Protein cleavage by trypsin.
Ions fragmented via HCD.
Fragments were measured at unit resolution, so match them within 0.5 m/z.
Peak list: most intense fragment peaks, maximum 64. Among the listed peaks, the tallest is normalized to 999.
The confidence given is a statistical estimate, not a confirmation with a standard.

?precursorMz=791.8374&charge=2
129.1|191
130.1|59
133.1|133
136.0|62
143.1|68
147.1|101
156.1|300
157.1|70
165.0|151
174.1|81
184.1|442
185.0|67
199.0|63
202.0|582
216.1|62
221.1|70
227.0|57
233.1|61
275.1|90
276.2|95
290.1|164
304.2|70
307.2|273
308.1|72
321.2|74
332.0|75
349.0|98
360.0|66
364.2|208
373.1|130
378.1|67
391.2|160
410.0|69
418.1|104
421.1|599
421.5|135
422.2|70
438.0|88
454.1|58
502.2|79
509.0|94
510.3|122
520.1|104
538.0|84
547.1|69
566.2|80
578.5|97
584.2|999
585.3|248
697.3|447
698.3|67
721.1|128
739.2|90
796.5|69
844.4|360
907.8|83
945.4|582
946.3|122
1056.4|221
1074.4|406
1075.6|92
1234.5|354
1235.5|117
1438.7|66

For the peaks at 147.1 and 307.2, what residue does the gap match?
Observed difference: 160.1. Matching residue: cysteine (C) with carbamidomethylation. Residue mass: 160.0.

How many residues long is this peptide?
Peptide length = 13 residues.

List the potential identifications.
1. [Carbamidomethyl]-SGFC[Carbamidomethyl]ETFIYGGC[Carbamidomethyl]K: fairly confident

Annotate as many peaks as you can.
y1-H2O 129.1, immonium Y 136.0, y1 147.1, a2 174.1, b2-H2O 184.1, b2 202.0, y2-NH3 290.1, y2 307.2, a3 321.2, b3 349.0, y3 364.2, y4 421.1, b4 509.0, y9^2 538.0, y5-H2O 566.2, y5 584.2, y5 13C 585.3, y6 697.3, y6 13C 698.3, b6-H2O 721.1, b6 739.2, y7 844.4, y8 945.4, y8 13C 946.3, y9-H2O 1056.4, y9 1074.4, y9 13C 1075.6, y10 1234.5, y10 13C 1235.5, y12 1438.7

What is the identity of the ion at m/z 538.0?
The m/z 538.0 peak is y9^2, meaning the last 9 residues (ETFIYGGCK), charge 2+.

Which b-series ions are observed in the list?
b2, b3, b4 and b6.